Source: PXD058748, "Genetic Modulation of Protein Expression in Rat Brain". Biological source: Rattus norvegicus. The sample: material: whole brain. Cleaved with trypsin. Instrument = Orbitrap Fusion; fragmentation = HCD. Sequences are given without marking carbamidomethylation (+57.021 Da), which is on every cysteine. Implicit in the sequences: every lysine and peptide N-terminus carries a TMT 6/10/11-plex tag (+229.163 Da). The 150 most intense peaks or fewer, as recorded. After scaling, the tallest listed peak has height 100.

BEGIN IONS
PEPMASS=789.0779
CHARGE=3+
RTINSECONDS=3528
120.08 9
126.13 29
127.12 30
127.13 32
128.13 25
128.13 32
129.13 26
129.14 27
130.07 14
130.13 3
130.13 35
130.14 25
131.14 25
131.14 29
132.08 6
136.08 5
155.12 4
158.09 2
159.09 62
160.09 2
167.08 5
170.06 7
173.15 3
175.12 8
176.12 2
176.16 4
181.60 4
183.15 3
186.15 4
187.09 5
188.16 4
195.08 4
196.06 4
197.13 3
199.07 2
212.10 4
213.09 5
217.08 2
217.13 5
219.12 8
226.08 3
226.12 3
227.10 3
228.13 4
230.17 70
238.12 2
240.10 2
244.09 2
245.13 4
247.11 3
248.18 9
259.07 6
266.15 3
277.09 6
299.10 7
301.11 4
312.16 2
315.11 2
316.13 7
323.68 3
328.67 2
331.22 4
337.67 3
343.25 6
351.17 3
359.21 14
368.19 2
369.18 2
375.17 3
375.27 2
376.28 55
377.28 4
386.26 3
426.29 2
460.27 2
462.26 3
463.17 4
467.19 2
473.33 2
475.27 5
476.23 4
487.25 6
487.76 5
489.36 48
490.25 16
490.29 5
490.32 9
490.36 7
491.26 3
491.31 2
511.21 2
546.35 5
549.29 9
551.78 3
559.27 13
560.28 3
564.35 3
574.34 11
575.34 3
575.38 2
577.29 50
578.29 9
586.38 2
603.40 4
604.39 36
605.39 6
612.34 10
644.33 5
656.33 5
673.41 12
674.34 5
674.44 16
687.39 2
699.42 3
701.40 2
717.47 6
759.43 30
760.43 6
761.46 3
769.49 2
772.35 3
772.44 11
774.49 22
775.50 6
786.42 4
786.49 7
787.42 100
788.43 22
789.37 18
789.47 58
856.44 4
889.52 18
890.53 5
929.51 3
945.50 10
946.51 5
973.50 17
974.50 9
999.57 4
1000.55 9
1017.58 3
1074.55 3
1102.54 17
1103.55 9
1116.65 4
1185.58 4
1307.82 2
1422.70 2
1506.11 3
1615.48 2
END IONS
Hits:
  EMSPLWEM[Oxidation]VQDGIDLK [high, 99%]
PTMs: oxidation on M8
Formula: C99[13C]8H171N21[15N]2O32S2
Mass error: +0.3 ppm
Matched intensity: 71%
Backbone bonds with an ion: 15 of 15
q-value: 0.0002
Protein: Cysteine desulfurase (Nfs1, Q99P39)
Position in protein: 429-444
Taxon: Rattus norvegicus
Neutral mass: 2364.212 Da
Order not shown by the fragments: none
What each peak is: {"126.13": "tag reporter", "127.12": "tag reporter", "127.13": "tag reporter", "128.13": "tag reporter", "128.13": "tag reporter", "129.13": "tag reporter", "129.14": "tag reporter", "130.13": "tag reporter", "130.13": "tag reporter", "130.14": "tag reporter", "131.14": "tag reporter", "131.14": "tag reporter", "159.09": "Imm-W", "160.09": "Imm-W isotope", "219.12": "internal M[Oxidation]V-CO", "228.13": "internal VQ", "230.17": "whole tag", "244.09": "internal QD", "247.11": "internal M[Oxidation]V", "259.07": "internal EM[Oxidation]-H2O", "277.09": "internal EM[Oxidation]", "301.11": "internal QDG", "316.13": "internal WE", "331.22": "a1", "359.21": "b1", "375.17": "internal M[Oxidation]VQ", "376.28": "y1", "377.28": "y1 isotope", "462.26": "a2", "463.17": "internal WEM[Oxidation]", "489.36": "y2", "490.25": "b2", "549.29": "a3", "559.27": "b3-H2O", "560.28": "b3-H2O isotope", "577.29": "b3", "578.29": "b3 isotope", "586.38": "y3-H2O", "604.39": "y3", "605.39": "y3 isotope", "656.33": "b4-H2O", "674.34": "b4", "717.47": "y4", "759.43": "a5", "760.43": "a5 isotope", "774.49": "y5", "775.50": "y5 isotope", "787.42": "b5", "788.43": "b5 isotope", "889.52": "y6", "890.53": "y6 isotope", "945.50": "a6", "946.51": "a6 isotope", "973.50": "b6", "974.50": "b6 isotope", "999.57": "y7-H2O", "1000.55": "y7-NH3", "1017.58": "y7", "1074.55": "a7", "1102.54": "b7", "1103.55": "b7 isotope", "1116.65": "y8", "1185.58": "b8-CH4SO"}